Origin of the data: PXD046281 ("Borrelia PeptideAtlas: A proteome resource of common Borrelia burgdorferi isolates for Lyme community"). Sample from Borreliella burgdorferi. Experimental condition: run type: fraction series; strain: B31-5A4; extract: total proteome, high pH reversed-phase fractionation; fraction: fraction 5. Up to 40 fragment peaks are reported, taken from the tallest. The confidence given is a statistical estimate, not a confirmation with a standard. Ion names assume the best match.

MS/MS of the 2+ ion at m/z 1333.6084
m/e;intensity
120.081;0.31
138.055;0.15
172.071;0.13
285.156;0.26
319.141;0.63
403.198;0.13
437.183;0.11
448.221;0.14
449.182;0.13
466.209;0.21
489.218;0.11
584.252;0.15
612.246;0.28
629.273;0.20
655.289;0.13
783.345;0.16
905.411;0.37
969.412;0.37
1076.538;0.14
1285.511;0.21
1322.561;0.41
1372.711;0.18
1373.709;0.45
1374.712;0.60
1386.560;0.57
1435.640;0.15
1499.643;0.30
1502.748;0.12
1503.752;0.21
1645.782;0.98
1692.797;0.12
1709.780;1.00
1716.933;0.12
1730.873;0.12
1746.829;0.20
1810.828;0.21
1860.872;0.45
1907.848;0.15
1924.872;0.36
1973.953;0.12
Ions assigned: {"655.289": "y5", "783.345": "y7 +GA", "969.412": "y9 +GE", "1285.511": "y12 +SND", "1386.560": "y13 +T", "1499.643": "y14 +I", "1709.780": "y16 +PI", "1810.828": "y17 +T", "1924.872": "y18 +N", "172.071": "b2 +NG", "319.141": "b3 +F", "466.209": "b4 +F", "629.273": "b5 +Y", "905.411": "y9-64", "1322.561": "y13-64", "1435.640": "y14-64", "1645.782": "y16-64", "1746.829": "y17-64", "1860.872": "y18-64", "1907.848": "y18-17", "1973.953": "y19-64", "449.182": "b4-17", "612.246": "b5-17", "120.081": "imm F"}
Possible sequences:
- NGFFYINTPIITSNDGEGAGEM(+15.99)FR	very strong
Modifications: oxidation on M22
Chemical formula: C118H172N30O39S
Mass error: -3.6 ppm
Intensity explained: 72%
Backbone bonds with an ion: 13 of 23
Precursor neutral mass: 2665.202 Da